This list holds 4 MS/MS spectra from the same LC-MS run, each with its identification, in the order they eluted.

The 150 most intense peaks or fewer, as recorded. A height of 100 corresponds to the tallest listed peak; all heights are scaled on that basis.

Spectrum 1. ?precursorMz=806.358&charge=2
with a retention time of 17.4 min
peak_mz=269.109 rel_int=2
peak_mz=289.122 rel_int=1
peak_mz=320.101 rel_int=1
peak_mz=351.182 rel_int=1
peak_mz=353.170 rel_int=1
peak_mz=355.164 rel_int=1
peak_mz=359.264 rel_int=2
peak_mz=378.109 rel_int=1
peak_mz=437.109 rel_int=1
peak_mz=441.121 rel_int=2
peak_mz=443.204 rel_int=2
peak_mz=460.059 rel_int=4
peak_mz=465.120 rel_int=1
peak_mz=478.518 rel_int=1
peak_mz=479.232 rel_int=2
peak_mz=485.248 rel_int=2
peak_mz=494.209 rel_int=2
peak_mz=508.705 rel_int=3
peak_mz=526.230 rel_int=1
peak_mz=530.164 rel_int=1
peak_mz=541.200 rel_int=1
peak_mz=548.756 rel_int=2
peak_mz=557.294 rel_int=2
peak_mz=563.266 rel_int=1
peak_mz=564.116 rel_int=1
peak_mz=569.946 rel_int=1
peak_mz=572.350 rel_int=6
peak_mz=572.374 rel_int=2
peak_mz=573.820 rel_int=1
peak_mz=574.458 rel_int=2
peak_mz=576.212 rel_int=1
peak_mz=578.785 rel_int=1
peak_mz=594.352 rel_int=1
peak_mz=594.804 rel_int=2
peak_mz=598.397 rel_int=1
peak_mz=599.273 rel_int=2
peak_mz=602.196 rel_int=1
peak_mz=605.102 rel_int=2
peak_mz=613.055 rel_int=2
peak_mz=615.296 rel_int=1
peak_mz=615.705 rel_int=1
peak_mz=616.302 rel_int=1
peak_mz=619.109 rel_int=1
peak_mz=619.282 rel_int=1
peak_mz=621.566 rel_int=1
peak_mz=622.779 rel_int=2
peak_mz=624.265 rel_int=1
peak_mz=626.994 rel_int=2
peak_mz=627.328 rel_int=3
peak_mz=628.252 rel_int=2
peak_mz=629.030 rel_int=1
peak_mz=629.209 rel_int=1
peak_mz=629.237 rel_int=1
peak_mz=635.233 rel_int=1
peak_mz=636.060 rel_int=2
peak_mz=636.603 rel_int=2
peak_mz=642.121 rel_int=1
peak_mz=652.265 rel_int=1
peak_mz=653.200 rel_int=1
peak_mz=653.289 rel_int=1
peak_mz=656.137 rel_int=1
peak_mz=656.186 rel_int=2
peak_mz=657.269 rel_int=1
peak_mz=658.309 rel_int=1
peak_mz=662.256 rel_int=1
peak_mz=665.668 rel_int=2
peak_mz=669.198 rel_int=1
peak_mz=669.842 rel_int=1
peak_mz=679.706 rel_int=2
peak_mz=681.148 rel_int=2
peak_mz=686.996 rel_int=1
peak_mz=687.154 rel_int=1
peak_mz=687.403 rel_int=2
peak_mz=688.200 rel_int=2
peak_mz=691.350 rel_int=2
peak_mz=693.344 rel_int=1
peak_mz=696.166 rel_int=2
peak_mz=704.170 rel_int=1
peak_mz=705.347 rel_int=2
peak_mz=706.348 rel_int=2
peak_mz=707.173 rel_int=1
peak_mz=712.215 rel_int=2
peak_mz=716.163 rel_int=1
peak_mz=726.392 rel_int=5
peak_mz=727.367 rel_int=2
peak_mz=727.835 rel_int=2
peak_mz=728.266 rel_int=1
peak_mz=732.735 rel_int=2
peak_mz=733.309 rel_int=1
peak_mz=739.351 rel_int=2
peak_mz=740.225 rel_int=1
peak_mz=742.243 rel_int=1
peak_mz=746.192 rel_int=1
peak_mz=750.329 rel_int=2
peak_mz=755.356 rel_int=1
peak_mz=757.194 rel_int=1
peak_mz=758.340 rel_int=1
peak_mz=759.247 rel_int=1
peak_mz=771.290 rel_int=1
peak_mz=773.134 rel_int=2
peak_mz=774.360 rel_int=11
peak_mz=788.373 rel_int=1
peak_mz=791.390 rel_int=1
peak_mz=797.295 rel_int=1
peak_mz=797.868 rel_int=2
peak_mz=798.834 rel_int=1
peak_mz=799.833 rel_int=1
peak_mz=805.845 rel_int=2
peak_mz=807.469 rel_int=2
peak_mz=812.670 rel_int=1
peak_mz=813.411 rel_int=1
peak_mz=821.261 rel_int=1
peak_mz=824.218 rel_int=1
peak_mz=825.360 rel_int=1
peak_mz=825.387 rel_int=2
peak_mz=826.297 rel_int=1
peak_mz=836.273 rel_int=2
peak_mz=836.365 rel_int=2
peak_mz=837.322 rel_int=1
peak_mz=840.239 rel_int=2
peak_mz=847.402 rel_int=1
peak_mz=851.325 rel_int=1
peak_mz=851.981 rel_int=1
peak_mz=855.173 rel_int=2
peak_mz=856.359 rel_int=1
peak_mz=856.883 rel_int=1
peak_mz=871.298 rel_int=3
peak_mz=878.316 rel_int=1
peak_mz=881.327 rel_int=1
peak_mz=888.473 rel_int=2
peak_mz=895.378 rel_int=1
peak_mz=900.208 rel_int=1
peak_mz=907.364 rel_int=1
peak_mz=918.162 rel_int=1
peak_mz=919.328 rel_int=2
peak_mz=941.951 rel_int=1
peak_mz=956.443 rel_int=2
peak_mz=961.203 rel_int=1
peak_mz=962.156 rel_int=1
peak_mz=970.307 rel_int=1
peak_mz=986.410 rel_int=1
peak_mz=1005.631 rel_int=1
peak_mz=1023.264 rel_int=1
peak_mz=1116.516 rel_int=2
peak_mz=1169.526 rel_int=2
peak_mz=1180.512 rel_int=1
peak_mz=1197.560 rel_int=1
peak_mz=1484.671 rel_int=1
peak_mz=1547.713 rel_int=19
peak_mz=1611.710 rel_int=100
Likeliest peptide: NRGDIAVDDASM(ox)M(ox)KG
Confidence in the match: 90%
Cleavages seen: 5 of 14
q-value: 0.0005
Assignments: 1611.710 = prec; 774.360 = prec-64^2+; 726.392 = b(7); 627.328 = b(6); 956.443 = b(9); 548.756 = b(11)-18^2+; 443.204 = b(4); 622.779 = b(12)-17^2+; 1169.526 = y(11); 771.290 = y(7); 1197.560 = b(12)-64

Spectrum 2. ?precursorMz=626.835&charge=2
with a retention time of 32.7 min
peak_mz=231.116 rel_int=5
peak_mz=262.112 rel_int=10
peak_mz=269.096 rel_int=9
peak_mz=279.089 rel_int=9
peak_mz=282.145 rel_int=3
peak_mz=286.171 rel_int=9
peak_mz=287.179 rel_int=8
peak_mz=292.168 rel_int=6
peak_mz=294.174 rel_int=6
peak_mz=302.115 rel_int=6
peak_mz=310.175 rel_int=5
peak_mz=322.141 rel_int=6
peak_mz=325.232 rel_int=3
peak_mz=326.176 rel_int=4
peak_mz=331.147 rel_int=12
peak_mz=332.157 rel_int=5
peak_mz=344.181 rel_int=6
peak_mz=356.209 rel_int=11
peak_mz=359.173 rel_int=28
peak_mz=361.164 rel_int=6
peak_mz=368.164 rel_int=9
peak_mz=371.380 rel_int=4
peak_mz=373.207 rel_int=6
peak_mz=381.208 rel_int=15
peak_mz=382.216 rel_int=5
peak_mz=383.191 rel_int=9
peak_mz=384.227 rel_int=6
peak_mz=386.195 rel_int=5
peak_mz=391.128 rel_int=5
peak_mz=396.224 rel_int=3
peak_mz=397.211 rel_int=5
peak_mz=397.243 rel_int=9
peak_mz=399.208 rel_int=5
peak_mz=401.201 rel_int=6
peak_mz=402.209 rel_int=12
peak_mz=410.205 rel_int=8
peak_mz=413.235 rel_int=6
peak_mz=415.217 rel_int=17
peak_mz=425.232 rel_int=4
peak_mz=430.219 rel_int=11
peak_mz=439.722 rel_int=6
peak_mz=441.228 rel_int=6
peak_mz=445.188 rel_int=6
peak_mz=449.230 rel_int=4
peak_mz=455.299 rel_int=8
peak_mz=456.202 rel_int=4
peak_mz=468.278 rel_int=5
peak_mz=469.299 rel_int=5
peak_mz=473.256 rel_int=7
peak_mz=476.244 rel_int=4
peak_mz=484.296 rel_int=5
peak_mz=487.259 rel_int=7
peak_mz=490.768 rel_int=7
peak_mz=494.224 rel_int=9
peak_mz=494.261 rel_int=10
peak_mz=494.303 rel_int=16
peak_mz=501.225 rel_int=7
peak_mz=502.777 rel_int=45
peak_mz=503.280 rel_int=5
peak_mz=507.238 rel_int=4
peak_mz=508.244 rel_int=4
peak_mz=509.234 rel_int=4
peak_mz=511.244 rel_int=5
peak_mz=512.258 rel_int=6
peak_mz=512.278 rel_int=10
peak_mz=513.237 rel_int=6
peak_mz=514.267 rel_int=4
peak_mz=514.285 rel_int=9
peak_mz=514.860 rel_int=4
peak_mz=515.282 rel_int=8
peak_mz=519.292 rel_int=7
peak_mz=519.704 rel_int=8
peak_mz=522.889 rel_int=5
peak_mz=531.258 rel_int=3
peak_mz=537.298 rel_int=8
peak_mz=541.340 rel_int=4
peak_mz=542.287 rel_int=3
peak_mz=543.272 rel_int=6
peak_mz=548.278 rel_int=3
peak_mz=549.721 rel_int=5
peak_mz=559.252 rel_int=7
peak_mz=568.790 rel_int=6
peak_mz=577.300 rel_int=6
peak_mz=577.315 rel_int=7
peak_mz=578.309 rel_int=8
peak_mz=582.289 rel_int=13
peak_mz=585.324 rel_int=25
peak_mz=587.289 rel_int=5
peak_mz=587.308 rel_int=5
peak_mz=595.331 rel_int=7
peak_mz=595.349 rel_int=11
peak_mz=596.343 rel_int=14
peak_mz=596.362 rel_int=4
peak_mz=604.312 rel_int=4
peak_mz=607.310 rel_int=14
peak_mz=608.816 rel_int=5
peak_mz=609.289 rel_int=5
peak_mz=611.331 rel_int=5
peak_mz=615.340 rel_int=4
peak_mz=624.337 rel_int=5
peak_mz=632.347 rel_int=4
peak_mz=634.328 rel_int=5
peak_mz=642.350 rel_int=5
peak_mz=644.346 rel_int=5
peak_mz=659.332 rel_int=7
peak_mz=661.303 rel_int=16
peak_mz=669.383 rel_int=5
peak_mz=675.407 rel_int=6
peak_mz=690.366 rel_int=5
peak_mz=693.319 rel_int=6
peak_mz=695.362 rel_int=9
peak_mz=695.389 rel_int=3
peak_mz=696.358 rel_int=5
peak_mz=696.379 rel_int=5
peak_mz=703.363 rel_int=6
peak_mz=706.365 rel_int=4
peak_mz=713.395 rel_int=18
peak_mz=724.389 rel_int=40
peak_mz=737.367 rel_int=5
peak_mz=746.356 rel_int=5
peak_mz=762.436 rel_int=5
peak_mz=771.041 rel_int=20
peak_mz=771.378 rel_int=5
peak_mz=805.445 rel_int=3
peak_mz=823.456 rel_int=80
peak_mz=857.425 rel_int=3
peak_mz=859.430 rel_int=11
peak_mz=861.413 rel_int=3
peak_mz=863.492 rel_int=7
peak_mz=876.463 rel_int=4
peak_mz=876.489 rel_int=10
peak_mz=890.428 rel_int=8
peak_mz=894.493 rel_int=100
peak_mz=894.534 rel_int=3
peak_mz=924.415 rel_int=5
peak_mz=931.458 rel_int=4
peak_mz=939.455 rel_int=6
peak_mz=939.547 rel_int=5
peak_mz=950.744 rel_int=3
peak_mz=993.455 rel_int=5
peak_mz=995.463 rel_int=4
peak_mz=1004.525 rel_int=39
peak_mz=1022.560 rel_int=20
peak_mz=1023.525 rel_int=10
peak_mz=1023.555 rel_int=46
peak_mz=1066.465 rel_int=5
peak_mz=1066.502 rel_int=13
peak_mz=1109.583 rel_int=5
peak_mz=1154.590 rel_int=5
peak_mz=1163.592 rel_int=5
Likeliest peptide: VMQAVETLAYK
Confidence in the match: 99%
Cleavages seen: 9 of 10
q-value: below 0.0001
Assignments: 894.493 = y(8); 823.456 = y(7); 502.777 = y(9)-18^2+; 724.389 = y(6); 1004.525 = y(9)-18; 359.173 = b(3); 1022.560 = y(9); 415.217 = int ETLA; 494.303 = y(4); 381.208 = y(3); 430.219 = b(4); 595.349 = y(5); 876.489 = y(8)-18; 578.309 = y(5)-17; 344.181 = int ETL; 401.201 = int AVET; 512.258 = b(5)-17; 292.168 = y(2)-18; 577.300 = y(10)^2+; 568.790 = y(10)-17^2+; 310.175 = y(2); 231.116 = b(2); 503.280 = y(9)-18^2+ isotope; 706.365 = y(6)-18; 805.445 = y(7)-18

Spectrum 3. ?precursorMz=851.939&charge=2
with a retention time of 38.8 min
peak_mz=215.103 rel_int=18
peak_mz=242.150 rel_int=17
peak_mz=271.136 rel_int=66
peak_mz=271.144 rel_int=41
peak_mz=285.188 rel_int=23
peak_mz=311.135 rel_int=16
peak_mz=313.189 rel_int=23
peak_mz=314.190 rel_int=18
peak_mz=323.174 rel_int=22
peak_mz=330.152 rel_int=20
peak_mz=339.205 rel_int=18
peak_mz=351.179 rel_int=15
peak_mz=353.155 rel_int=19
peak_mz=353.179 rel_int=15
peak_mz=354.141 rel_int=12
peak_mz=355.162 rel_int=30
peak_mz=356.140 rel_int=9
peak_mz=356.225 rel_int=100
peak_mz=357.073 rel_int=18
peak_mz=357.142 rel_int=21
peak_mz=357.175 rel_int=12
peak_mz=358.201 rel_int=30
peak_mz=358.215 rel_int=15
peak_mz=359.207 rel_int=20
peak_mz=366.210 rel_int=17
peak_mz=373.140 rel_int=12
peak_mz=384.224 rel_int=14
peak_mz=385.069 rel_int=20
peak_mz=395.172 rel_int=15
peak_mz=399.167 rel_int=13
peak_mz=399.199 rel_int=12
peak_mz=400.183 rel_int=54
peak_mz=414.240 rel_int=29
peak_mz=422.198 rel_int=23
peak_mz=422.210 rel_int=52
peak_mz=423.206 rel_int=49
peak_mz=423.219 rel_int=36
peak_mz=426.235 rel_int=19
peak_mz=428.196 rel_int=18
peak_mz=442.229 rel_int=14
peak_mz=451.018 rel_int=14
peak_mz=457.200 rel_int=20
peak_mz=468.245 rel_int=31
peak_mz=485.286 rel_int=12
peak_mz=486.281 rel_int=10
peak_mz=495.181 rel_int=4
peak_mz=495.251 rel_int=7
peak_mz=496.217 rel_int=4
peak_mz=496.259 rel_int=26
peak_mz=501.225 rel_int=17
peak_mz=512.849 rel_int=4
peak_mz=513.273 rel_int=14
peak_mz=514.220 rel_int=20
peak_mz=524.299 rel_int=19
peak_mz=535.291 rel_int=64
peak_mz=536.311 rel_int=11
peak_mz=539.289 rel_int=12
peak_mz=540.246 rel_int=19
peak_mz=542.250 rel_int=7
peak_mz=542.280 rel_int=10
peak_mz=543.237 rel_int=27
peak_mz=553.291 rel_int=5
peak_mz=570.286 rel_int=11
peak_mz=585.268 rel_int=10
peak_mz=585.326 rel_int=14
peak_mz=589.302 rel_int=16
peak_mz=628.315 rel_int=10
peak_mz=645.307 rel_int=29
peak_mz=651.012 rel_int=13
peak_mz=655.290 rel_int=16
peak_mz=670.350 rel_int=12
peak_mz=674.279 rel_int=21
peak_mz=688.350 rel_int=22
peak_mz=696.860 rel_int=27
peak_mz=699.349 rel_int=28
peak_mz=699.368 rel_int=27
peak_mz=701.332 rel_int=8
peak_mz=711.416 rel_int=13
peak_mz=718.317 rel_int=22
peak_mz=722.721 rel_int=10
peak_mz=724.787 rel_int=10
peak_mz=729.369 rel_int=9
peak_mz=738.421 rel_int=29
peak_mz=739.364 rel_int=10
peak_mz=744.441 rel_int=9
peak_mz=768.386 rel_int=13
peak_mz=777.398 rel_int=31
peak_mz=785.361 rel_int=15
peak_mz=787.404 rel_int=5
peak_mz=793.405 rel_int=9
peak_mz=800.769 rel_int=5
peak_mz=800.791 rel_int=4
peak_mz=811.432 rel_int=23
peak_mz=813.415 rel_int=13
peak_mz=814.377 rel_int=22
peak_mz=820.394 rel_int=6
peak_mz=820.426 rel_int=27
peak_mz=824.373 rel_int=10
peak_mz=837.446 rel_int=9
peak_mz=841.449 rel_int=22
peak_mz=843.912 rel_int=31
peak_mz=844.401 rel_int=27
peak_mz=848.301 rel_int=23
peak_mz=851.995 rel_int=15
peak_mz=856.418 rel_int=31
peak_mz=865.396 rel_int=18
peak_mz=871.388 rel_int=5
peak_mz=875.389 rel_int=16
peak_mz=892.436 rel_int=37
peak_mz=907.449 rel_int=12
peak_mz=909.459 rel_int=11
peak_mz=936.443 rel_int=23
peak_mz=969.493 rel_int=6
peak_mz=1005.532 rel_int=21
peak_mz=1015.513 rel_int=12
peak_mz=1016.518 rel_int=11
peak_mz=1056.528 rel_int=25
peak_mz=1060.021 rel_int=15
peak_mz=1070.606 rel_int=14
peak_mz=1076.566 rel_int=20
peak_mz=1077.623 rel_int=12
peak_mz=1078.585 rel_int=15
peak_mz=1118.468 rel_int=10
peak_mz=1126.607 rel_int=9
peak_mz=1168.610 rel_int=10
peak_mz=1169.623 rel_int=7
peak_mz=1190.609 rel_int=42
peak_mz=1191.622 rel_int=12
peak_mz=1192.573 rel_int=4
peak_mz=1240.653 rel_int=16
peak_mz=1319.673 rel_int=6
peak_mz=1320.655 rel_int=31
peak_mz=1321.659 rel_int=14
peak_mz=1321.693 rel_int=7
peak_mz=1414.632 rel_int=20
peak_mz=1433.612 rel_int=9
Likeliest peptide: LAGAAEGGALDEIIAM(ox)GK
Confidence in the match: 99%
Cleavages seen: 10 of 17
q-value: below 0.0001
Assignments: 535.291 = y(5); 422.210 = y(4); 1190.609 = y(12); 892.436 = y(8); 811.432 = b(10); 313.189 = b(4); 1005.532 = y(9); 1076.566 = y(10); 242.150 = b(3); 366.210 = b(5)-18; 384.224 = b(5); 513.273 = b(6); 1191.622 = y(12) isotope; 570.286 = b(7); 1126.607 = y(12)-64; 495.251 = b(6)-18

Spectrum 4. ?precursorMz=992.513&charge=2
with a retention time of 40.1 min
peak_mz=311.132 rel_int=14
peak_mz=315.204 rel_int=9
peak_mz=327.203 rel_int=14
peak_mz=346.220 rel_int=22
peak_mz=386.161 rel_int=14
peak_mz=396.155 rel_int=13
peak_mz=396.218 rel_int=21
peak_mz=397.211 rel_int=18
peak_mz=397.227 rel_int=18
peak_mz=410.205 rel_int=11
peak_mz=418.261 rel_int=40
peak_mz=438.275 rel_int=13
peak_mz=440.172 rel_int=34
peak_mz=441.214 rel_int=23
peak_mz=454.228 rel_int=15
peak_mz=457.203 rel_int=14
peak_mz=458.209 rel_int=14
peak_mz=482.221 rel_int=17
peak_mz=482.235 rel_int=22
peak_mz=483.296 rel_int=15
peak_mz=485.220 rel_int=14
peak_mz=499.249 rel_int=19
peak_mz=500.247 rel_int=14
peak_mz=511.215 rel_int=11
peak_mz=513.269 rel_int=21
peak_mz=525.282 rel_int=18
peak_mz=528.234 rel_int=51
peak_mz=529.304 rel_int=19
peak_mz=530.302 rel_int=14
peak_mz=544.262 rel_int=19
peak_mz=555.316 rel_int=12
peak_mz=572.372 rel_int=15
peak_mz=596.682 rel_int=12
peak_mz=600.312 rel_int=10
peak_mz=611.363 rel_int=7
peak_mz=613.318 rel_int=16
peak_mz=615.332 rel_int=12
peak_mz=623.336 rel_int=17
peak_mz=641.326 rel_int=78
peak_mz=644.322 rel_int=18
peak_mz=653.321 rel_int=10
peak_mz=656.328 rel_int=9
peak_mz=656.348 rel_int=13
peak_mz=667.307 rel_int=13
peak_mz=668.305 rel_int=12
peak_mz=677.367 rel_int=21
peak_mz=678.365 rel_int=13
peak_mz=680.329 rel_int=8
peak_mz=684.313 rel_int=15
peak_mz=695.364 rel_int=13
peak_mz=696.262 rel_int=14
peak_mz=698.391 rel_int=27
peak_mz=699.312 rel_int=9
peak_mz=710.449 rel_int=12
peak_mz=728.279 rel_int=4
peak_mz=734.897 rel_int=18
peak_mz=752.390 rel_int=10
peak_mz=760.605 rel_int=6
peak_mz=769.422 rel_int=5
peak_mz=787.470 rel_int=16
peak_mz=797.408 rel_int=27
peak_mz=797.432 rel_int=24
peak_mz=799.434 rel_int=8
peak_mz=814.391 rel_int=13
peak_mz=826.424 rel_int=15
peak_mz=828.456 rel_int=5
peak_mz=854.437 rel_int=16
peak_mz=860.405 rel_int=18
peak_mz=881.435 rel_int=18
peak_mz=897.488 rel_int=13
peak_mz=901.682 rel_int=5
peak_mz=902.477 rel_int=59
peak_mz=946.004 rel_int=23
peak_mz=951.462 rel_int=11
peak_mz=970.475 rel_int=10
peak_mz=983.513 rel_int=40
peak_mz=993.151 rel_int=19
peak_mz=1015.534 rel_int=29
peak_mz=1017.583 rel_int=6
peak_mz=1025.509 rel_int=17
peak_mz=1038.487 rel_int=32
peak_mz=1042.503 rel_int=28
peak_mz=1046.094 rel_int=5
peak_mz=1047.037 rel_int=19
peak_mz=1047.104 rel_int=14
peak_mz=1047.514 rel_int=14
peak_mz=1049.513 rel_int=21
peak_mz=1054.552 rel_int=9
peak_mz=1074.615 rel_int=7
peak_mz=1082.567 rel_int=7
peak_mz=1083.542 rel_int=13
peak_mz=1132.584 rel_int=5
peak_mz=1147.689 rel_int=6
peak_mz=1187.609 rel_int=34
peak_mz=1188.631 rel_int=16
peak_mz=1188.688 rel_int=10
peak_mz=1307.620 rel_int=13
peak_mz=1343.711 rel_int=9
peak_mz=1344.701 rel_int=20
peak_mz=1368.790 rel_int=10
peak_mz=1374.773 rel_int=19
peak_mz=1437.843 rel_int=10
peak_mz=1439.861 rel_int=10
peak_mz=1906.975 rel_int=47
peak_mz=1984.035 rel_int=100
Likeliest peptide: AQADAALGVGDLPGAMQAVTK
Confidence in the match: 90%
Cleavages seen: 9 of 20
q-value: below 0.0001
Assignments: 641.326 = b(7); 902.477 = y(9); 528.234 = b(6); 983.513 = prec-18^2+; 418.261 = y(4); 440.172 = b(5)-17; 1187.609 = y(12); 797.408 = b(9); 677.367 = y(6); 529.304 = y(5)-17; 854.437 = b(10); 386.161 = b(4); 457.203 = b(5); 530.302 = y(5)-17 isotope; 327.203 = int LGVG; 485.220 = int PGAMQ; 500.247 = a(6); 678.365 = y(6) isotope; 511.215 = b(6)-17; 951.462 = b(11)-18; 1343.711 = y(14); 1054.552 = a(12); 680.329 = b(8)-18; 1082.567 = b(12); 769.422 = a(9)

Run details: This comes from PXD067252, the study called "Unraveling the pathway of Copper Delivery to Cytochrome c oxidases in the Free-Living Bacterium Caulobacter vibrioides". Sample origin: Caulobacter vibrioides NA1000. The sample: strain: NA1000; material: whole cells. Cleavage enzyme: trypsin. Spectra were acquired on timsTOF Pro.